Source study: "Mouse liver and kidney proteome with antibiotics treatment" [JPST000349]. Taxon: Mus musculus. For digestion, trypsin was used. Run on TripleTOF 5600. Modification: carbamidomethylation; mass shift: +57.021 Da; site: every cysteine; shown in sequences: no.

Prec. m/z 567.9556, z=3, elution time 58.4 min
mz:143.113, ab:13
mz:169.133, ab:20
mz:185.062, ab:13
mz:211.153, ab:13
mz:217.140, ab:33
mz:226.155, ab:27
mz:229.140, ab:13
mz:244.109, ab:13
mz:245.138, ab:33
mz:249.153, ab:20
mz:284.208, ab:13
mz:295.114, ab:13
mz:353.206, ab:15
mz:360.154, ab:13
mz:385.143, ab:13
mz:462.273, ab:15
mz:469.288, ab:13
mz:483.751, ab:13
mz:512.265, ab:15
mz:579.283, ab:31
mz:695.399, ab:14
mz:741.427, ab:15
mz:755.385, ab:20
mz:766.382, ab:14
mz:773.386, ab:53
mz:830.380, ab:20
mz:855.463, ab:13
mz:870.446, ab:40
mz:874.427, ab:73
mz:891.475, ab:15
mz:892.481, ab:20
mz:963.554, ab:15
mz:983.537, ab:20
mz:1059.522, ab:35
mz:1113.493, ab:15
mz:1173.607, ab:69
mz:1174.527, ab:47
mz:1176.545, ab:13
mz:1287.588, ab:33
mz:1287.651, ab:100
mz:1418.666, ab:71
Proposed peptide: GLLMLDGQTWFQHR
ID confidence: 90%
Mods: none; Molecular formula: C77H116N22O20S; Monoisotopic mass: 1700.8457 Da; Bonds covered: 6 of 13; Protein match: Cytochrome P450 4A12A (Cyp4a12a, Q91WL5); Protein positions: 128-141
Fragment annotation: 766.382: y12++; 773.386: y5; 874.427: y6; 1059.522: y8; 1174.527: y9; 1418.666: y11